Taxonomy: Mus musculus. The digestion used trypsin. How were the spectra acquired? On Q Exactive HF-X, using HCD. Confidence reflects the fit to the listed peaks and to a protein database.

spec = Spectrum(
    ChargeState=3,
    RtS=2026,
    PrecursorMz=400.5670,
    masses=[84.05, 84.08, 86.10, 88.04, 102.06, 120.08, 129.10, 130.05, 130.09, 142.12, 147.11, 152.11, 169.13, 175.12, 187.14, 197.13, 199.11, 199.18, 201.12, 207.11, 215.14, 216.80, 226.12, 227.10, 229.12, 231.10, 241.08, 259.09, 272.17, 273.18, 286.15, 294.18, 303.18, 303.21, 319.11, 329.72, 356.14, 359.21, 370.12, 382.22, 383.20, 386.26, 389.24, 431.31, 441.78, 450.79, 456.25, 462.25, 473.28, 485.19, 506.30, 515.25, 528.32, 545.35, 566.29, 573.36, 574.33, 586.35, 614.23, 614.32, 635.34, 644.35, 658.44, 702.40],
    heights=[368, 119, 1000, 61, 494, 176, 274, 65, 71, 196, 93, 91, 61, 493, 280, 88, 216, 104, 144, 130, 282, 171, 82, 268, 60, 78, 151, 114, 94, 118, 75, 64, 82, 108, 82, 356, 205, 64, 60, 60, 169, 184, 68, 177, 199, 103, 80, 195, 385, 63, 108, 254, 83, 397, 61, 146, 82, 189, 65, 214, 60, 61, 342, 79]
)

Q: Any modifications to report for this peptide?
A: No.

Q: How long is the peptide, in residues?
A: 11 residues in total.

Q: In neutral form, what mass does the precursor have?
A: The neutral mass is 1198.679 Da, from (m/z − 1.00728) × 3.

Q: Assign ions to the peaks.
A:
175.12 → y1 +R
303.18 → y2 +Q
473.28 → y4 +GL
515.25 → b5
614.32 → b6 +V
286.15 → y2-NH3
456.25 → y4-NH3
84.05 → E-H2O immonium
86.10 → L/I immonium
102.06 → E immonium

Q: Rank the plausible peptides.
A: RATEGVLGLQR, probability 99%